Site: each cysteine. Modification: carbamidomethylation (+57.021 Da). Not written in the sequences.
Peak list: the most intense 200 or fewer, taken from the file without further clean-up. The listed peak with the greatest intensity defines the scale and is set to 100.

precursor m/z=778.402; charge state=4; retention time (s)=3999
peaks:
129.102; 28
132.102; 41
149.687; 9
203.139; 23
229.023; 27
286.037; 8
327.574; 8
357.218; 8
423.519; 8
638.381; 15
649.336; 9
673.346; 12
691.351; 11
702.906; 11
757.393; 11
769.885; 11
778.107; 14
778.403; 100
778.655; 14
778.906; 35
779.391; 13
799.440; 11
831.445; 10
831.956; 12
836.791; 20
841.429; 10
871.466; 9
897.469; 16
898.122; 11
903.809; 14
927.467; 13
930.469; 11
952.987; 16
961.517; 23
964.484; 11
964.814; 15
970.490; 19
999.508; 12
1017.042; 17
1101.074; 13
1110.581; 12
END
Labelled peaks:
ion	m/z
y1 +I	132.102
y2 +A	203.139
b12 2+	638.381
b13 2+ +E	702.906
b15 2+ +QE	831.445
b18 2+ +EGG	952.987
b19 2+ +K	1017.042
b20-H2O 2+	1101.074
precursor 4+	778.403
precursor 4+ M+1	778.655
precursor 4+ M+2	778.906
ID: KVLRGVEVTVGHEQEEGGKWPYAGTAEAI
Confidence in the match: highly likely, 90%
Also possible: nothing close
Mods: none; Chemical formula: C138H216N38O44; Intensity explained: 42%; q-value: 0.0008; Stretches of unproven order: K1-H12, Q14-E15, E16-G18, W20-E27

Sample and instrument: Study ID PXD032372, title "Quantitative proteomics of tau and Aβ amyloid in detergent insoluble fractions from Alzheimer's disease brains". The sample was sourced from Homo sapiens. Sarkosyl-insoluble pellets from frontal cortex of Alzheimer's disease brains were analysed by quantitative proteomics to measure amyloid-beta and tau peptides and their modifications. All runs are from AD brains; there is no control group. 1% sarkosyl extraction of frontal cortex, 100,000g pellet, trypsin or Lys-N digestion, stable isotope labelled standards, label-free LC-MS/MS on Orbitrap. The sample: material: frontal cortex; clinical group: Alzheimer's disease. The protease here was Lys-N. Tandem mass spectra were obtained on Orbitrap Eclipse by means of HCD fragmentation.